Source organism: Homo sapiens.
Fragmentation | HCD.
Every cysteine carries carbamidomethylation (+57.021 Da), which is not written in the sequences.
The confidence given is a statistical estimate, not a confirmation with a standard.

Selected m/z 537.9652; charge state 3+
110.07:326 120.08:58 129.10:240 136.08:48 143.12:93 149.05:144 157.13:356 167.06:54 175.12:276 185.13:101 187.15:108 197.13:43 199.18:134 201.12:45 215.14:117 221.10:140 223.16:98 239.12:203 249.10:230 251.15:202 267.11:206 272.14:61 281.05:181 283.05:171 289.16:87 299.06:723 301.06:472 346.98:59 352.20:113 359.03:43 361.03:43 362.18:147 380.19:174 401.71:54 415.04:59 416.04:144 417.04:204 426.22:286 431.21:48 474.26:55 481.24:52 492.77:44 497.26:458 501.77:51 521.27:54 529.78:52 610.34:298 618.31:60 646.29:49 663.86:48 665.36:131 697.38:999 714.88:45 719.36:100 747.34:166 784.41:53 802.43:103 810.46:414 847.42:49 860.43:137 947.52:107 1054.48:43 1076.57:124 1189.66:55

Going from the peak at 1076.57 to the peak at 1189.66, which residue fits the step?
Gap 113.09: leucine or isoleucine (L/I), residue mass 113.08.

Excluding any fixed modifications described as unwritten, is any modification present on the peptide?
No, there is none to report.

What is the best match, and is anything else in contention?
ALTHLEHLSLAHNR
Assignment confidence: near certain, 99%
Other contenders: none close

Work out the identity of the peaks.
y1 (175.12), y2 (289.16), y3 (426.22), y4 (497.26), y5 (610.34), y6 (697.38), y7 (810.46), y8 (947.52), y8 2+ (474.26), y9 (1076.57), y10 (1189.66), y11 2+ (663.86), b2 (185.13), b6 (665.36), b7 (802.43), b7 2+ (401.71), b9 2+ (501.77), y2-NH3 (272.14), y9-H2O 2+ (529.78), b7-H2O (784.41), b9-H2O 2+ (492.77), a2 (157.13), LT-CO internal (187.15), LT-H2O internal (197.13), LS internal (201.12), LT internal (215.14), TH-H2O internal (221.10), HL-CO internal (223.16), TH internal (239.12), EH-H2O internal (249.10), HL internal (251.15), EH internal (267.11), LTH internal (352.20), HLE-H2O internal (362.18), HLE internal (380.19), THLE internal (481.24), H immonium (110.07)